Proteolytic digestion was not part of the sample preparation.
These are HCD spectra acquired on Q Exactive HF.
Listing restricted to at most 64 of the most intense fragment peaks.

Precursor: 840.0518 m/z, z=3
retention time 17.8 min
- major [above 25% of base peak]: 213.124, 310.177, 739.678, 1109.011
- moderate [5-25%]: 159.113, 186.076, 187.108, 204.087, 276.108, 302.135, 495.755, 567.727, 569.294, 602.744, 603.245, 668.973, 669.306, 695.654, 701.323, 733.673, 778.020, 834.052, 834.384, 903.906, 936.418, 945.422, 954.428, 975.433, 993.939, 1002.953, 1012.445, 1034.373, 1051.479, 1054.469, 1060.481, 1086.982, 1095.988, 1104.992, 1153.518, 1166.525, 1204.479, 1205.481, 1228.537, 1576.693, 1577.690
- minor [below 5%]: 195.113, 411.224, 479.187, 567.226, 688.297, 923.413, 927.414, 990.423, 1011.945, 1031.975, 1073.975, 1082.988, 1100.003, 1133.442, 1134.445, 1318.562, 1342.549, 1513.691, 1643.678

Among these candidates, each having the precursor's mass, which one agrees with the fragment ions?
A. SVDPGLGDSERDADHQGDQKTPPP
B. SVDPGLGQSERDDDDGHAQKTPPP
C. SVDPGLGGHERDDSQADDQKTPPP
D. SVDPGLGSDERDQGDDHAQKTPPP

D.

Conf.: 99%
Ion assignments: a2+ 159.113, b2+ 187.108, y2-H2O+ 195.113, y2+ 213.124, b3+ 302.135, y3+ 310.177, y4+ 411.224, y9++ 495.755, b6+ 569.294, y21+++ 739.678, y22+++ 778.020, parent-H2O+++ 834.052, parent-NH3+++ 834.384, y18++ 975.433, b19++ 990.423, y19++ 1031.975, y20-H2O++ 1051.479, b20++ 1054.469, y20++ 1060.481, b21-H2O++ 1095.988, y21-H2O++ 1100.003, b21++ 1104.992, y21++ 1109.011, b22++ 1153.518, y22++ 1166.525, b12+ 1228.537, b16+ 1643.678